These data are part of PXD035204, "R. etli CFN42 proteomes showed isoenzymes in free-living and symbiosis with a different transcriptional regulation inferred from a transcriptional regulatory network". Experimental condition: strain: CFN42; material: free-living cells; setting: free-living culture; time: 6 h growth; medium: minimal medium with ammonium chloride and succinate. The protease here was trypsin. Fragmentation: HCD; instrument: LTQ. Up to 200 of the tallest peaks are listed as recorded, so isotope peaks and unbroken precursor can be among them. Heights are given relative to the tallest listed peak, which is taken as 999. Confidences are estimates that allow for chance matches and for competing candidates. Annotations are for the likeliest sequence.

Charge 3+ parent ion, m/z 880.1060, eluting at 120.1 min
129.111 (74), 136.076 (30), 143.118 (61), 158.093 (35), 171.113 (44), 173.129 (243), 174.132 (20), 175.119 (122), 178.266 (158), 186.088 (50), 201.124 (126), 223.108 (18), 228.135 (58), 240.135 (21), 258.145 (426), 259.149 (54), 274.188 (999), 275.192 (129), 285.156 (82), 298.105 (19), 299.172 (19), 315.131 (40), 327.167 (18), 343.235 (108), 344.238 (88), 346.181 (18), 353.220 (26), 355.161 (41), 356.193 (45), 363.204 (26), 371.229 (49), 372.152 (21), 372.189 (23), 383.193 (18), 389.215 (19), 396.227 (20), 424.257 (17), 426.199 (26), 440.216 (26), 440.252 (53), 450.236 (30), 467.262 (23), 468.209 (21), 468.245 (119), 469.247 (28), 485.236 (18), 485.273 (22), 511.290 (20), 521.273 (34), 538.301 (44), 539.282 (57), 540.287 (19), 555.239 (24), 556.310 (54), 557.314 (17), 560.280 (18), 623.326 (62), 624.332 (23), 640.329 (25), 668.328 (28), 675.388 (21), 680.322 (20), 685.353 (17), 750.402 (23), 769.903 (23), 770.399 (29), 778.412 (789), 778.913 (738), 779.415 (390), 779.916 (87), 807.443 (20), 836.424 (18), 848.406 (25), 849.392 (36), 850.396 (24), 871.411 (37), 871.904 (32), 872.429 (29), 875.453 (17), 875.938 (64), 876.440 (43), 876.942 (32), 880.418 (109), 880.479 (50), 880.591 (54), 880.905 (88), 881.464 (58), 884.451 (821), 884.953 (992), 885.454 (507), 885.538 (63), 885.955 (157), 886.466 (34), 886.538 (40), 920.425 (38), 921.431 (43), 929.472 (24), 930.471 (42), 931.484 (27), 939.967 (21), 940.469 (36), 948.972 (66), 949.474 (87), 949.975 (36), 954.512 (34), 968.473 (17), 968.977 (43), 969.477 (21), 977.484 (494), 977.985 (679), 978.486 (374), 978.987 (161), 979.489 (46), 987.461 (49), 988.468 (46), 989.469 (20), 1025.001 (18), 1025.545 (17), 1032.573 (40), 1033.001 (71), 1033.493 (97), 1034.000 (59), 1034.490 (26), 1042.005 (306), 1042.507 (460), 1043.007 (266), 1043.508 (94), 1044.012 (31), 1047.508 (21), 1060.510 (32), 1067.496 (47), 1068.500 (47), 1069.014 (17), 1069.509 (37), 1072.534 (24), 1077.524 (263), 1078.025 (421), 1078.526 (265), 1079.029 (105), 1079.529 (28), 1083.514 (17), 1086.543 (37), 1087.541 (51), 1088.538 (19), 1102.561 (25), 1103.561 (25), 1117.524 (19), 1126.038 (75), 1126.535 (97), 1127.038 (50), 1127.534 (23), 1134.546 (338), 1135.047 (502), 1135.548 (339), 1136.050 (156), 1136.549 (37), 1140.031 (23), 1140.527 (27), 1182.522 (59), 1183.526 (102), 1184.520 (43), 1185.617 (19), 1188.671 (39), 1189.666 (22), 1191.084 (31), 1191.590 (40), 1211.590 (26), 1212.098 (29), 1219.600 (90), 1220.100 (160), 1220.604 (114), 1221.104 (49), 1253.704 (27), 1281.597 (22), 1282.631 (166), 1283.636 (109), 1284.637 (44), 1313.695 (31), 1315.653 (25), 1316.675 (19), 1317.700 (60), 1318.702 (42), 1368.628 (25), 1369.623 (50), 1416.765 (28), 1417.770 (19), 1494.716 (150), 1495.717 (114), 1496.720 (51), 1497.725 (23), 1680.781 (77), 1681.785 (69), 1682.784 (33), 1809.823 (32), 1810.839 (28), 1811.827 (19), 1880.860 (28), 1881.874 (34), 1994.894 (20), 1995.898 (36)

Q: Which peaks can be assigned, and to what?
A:
mz,ion
175.119,y1 +R
274.188,y2 +V
389.215,y3 +D
623.326,y5 +PH
778.412,y13 2+
884.451,y15 2+ +PD
948.972,y16 2+ +E
977.484,y17 2+ +G
1042.005,y18 2+ +E
1077.524,y19 2+ +A
1134.546,y20 2+ +N
1191.084,y21 2+ +L
1219.600,y22 2+ +G
201.124,b2 +SL
258.145,b3 +G
371.229,b4 +L
485.273,b5 +N
556.310,b6 +A
685.353,b7 +E
871.411,b9 +GE
968.473,b10 +P
158.093,y1-NH3
372.189,y3-NH3
1072.534,y8-NH3
1185.617,y9-NH3
769.903,y13-NH3 2+
875.453,y15-H2O 2+
875.938,y15-NH3 2+
939.967,y16-H2O 2+
968.977,y17-NH3 2+
1033.001,y18-H2O 2+
1069.014,y19-NH3 2+
1126.038,y20-NH3 2+
240.135,b3-H2O
353.220,b4-H2O
467.262,b5-H2O
468.245,b5-NH3
538.301,b6-H2O
539.282,b6-NH3
668.328,b7-NH3
173.129,a2
343.235,a4
940.469,a10
143.118,int(LG-CO)
171.113,int(LG)
186.088,int(NA)
228.135,int(LN)
285.156,int(GLN)
299.172,int(LNA)
315.131,int(NAE)
356.193,int(GLNA)
372.152,int(NAEG)
136.076,imm(Y)
174.132,a2 iso1
259.149,b3 iso1
275.192,y2 iso1
469.247,b5-NH3 iso1
540.287,b6-NH3 iso1
557.314,b6 iso1
624.332,y5 iso1
770.399,y13-NH3 2+ iso1
778.913,y13 2+ iso1
779.415,y13 2+ iso2
779.916,y13 2+ iso3
876.440,y15-NH3 2+ iso1
876.942,y15-NH3 2+ iso2
884.953,y15 2+ iso1
885.454,y15 2+ iso2
885.955,y15 2+ iso3
949.474,y16 2+ iso1
949.975,y16 2+ iso2
969.477,y17-NH3 2+ iso1
977.985,y17 2+ iso1
978.486,y17 2+ iso2
978.987,y17 2+ iso3
1033.493,y18-H2O 2+ iso1
1034.000,y18-H2O 2+ iso2
1042.507,y18 2+ iso1
1043.007,y18 2+ iso2
1043.508,y18 2+ iso3
1069.509,y19-NH3 2+ iso1
1078.025,y19 2+ iso1
1078.526,y19 2+ iso2
1079.029,y19 2+ iso3
1126.535,y20-NH3 2+ iso1
1127.038,y20-NH3 2+ iso2
1127.534,y20-NH3 2+ iso3
1135.047,y20 2+ iso1
1135.548,y20 2+ iso2
1136.050,y20 2+ iso3
1191.590,y21 2+ iso1
1220.100,y22 2+ iso1
1220.604,y22 2+ iso2
1221.104,y22 2+ iso3

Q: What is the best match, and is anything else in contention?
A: SLGLNAEGEPDGPAQLYFRPHDVR
Estimated probability: 0.99
Also possible: none

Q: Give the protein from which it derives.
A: Probable sulfate uptake ABC transporter, ATP-binding protein (RHE_PE00256, Q2K0P8), residues 258 to 281.

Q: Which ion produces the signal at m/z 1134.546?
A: Assignment for m/z 1134.546: y20 2+, i.e. the last 20 residues (NAEGEPDGPAQLYFRPHDVR), charge 2+.